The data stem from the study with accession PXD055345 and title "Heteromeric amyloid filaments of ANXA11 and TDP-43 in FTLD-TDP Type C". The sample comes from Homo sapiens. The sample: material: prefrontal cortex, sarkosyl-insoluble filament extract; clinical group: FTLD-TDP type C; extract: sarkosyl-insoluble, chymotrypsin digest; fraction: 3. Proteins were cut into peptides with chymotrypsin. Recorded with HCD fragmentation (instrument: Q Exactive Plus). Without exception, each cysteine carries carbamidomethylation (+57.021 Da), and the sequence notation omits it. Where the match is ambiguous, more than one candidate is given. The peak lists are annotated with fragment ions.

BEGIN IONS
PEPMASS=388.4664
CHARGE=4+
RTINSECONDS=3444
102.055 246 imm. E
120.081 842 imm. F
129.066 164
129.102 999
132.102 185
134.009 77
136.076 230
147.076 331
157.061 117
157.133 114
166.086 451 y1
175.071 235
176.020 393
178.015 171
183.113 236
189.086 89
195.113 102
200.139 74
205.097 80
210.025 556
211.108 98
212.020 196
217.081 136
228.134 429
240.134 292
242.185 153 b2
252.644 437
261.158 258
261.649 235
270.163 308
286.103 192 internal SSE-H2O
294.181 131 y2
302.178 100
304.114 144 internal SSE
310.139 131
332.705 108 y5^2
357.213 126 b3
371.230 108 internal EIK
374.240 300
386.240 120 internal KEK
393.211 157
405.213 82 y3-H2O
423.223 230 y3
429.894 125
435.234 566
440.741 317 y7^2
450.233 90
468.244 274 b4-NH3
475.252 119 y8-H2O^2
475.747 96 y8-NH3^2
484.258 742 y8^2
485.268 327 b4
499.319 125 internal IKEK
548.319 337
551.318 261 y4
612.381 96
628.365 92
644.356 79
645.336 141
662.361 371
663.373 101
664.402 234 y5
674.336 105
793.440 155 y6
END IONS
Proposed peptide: KLDQVSSEIKEKF, probability 99%
PTMs: none; Elemental formula: C69H115N17O23; Explained intensity: 37%; Bonds covered: 11 of 12; Source protein: Very-long-chain 3-oxoacyl-CoA reductase (HSD17B12, Q53GQ0); Organism: Homo sapiens; Residues the ladder does not order: K1-L2